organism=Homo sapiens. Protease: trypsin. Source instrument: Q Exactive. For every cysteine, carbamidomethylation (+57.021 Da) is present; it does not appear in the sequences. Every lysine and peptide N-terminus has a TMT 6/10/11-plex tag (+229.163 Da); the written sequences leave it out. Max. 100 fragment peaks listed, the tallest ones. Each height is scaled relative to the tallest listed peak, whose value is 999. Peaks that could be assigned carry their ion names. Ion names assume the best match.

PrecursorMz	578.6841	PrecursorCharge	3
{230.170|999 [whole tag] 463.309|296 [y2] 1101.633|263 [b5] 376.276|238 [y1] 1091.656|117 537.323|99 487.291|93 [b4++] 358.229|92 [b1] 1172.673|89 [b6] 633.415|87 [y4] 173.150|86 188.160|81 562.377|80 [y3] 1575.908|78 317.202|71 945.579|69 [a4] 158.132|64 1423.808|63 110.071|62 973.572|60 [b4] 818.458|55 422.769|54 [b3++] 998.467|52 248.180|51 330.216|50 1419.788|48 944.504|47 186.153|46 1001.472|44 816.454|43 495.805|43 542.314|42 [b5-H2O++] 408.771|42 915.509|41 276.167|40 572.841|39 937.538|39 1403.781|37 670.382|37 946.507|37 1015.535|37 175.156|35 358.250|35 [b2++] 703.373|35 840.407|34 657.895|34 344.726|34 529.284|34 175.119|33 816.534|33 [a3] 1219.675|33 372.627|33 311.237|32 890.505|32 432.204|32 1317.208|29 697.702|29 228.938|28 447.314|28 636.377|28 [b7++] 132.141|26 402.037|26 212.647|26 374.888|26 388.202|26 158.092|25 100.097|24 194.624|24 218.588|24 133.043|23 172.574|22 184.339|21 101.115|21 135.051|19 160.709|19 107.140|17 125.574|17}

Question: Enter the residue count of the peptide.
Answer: Residues: 9.

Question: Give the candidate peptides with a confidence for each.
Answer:
  QKEEQAVSK (confident)